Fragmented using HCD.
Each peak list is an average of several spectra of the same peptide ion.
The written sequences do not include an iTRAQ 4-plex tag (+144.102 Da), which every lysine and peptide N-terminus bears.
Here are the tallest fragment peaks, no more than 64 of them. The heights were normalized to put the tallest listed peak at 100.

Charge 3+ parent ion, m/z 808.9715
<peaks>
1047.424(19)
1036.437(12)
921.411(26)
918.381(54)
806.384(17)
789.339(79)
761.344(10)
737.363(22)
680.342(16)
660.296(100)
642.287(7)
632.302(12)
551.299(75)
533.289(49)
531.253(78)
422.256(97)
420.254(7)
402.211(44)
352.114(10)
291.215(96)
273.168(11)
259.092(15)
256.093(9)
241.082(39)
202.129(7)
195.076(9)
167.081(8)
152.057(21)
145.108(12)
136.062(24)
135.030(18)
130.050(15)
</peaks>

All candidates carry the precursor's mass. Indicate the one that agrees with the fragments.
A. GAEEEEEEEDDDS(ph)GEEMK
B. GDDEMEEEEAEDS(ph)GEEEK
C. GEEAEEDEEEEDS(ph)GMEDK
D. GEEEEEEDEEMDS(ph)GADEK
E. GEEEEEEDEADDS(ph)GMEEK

Select A (GAEEEEEEEDDDS(ph)GEEMK). In terms of matched b and y ions, the counts are 13 for A, 3 for B, 5 for C, 3 for D and 5 for E.

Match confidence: confident
Explained peaks:
660.296,b5
422.256,y2
291.215,y1
789.339,b6
531.253,b4
551.299,y3
918.381,b7
533.289,y3-H2O
402.211,b3
241.082,int EE-H2O
921.411,y7-H3PO4
737.363,y5
1047.424,b8
806.384,y6-H3PO4
680.342,y4
259.092,int EE
145.108,cleaved tag
632.302,a5
1036.437,y8-H3PO4
273.168,b2
761.344,a6
202.129,b1
642.287,b5-H2O